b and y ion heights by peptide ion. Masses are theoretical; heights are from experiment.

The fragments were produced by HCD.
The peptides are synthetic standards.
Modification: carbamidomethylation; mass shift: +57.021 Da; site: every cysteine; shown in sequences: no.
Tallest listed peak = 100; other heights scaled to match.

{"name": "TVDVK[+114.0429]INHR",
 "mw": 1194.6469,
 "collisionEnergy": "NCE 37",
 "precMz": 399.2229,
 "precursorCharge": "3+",
 "m_z": [175.119,201.123,312.178,391.225,426.221,440.759,498.273,539.305,781.443,880.511,995.538],
 "abundance": [73,21,24,16,63,6,5,100,52,7,4],
 "assignment": ["y1","b2","y2","y5^2","y3","y6^2","y7^2","y4","y5","y6","y7"]}

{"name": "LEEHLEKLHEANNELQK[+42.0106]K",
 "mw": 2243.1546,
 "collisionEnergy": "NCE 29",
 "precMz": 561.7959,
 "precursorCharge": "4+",
 "m_z": [147.113,223.142,243.134,279.684,317.218,372.177,420.219,443.898,445.277,481.912,509.235,519.927,558.361,562.941,565.304,622.320,625.002,629.825,665.344,668.017,687.404,700.024,711.031,722.365,751.362,779.386,801.446,843.908,879.457,900.450,964.479,992.541,1049.532,1129.600,1258.643],
 "abundance": [10,3,14,8,40,1,1,3,65,7,10,16,93,10,4,7,2,9,14,3,11,5,5,40,7,100,3,63,3,3,1,2,2,2,1],
 "assignment": ["y1","y3^2","b2","y4^2","y2","b3","b10^3","b11^3","y3","b12^3","b4","b13^3","y4","b14^3","b9^2","b5","y15^3","b10^2","b11^2","y16^3","y5","b17^3","y17^3","b12^2","b6","b13^2","y6","b14^2","b7","b15^2","b16^2","b8","b17^2","b9","b10"]}

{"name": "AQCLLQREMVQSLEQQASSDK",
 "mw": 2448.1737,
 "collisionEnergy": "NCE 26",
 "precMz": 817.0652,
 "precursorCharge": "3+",
 "m_z": [147.113,200.103,262.140,349.172,360.134,382.183,435.734,436.204,473.218,500.256,507.241,565.776,586.302,610.791,615.310,635.299,660.326,679.339,714.360,722.855,763.358,843.919,868.418,870.461,892.401,907.948,932.447,971.977,988.989,999.504,1005.485,1007.496,1045.531,1092.517,1094.528,1125.546,1130.545,1189.576,1220.575,1229.613,1319.644,1357.672,1444.703,1814.889],
 "abundance": [9,44,7,15,24,3,2,34,7,31,23,27,7,6,18,19,3,17,16,16,37,3,18,6,72,3,29,4,36,14,32,3,31,70,6,100,39,3,36,44,13,11,4,2],
 "assignment": ["y1","b2","y2","y3","b3","y7^2","b7^2","y4","b4","b8^2","y5","b9^2","b5","y11^2","b10^2","y6","y12^2","b11^2","b6","b12^2","y7","b14^2","y15^2","b7","y8","b15^2","y16^2","b16^2","y17^2","b8","y9","b17^2","y18^2","y10","b19^2","y19^2","b9","y20^2","y11","b10","y12","b11","b12","b15"]}

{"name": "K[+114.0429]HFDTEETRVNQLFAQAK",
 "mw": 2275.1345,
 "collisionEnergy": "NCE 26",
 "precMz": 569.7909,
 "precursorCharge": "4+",
 "m_z": [147.113,218.150,282.661,321.653,339.203,346.208,372.177,380.204,403.232,417.246,436.698,491.236,501.220,533.922,545.621,564.314,587.838,638.362,642.299,677.398,678.673,679.328,702.883,736.350,743.347,767.405,800.379,817.928,856.921,872.390,875.442,930.455,948.976],
 "abundance": [5,4,7,2,3,3,2,6,1,29,8,4,3,12,1,100,2,20,4,15,16,14,41,27,8,11,64,6,13,4,5,2,8],
 "assignment": ["y1","y2","y5^2","b4^2","y6^2","y3","b5^2","b2","y7^2","y4","b6^2","b11^3","b7^2","b12^3","y14^3","y5","y10^2","y11^2","b4","y6","y17^3","b10^2","y12^2","b11^2","b5","y13^2","b12^2","y14^2","b13^2","b6","y15^2","b14^2","y16^2"]}